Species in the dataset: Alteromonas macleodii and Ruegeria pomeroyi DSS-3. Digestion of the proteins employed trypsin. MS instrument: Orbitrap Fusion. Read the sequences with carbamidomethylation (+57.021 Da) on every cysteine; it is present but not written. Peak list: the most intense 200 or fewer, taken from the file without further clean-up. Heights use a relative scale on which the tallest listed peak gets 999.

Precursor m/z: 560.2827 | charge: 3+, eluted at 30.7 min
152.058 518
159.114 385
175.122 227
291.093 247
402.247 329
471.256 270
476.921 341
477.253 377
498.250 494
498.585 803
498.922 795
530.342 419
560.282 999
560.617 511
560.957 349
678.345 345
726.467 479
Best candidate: SVHSEHM(ox)EPVKGGIR (0.90)
Formula: C70H115N23O23S
Error: +0.3 ppm
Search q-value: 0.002
Protein match: Glutamate dehydrogenase (SPO1743, Q5LSM4)
Position in protein: 61-75
Precursor neutral mass: 1677.826 Da
Order not shown by the fragments: S1-V2, S4-E8, P9-V10, G12-I14
Peak labels:
a2 159.11
y1 175.12
y4 402.25
y13+++ 498.25
y13+++ M+1 498.59
y13+++ M+2 498.92
y5 530.34
y12++ 678.35
y7 726.47